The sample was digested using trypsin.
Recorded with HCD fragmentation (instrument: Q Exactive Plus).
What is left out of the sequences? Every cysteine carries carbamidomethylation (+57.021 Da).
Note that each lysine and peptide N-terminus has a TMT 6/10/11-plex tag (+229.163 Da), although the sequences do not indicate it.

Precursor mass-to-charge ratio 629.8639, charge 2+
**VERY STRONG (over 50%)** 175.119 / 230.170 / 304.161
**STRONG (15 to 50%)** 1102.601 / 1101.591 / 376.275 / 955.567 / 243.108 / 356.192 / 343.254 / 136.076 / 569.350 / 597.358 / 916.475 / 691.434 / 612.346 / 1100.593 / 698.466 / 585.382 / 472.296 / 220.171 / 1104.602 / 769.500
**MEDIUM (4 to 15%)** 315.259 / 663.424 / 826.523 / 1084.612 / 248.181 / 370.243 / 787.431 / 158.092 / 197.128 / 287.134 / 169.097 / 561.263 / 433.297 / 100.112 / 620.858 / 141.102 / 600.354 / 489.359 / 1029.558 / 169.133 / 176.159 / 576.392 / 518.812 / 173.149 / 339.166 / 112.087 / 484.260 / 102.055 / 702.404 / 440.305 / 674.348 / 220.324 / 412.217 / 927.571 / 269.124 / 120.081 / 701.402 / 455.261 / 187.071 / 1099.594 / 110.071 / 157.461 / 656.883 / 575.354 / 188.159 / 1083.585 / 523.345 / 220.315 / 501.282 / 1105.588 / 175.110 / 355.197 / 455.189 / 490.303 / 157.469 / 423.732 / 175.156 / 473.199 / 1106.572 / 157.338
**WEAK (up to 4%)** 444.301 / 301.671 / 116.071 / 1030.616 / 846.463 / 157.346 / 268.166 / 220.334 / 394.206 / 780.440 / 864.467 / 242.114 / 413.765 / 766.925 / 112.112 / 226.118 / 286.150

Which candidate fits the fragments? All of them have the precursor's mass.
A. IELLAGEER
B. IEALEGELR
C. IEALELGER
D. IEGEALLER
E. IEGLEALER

Answer: A

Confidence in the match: 99%
Annotated peaks: y1 = 175.119; tag ion = 230.170; y2 = 304.161; b7 = 955.567; b1 = 343.254; y8 = 916.475; b4 = 698.466; b3 = 585.382; b2 = 472.296; b5 = 769.500; a1 = 315.259; b6 = 826.523; b8 = 1084.612; y7 = 787.431; y1-17 = 158.092; y2-17 = 287.134; y5 = 561.263; p-18^2 = 620.858; imm(R-17) = 112.087; imm(E) = 102.055; y6 = 674.348; a7 = 927.571; y4-17 = 473.199; a2 = 444.301; y2-18 = 286.150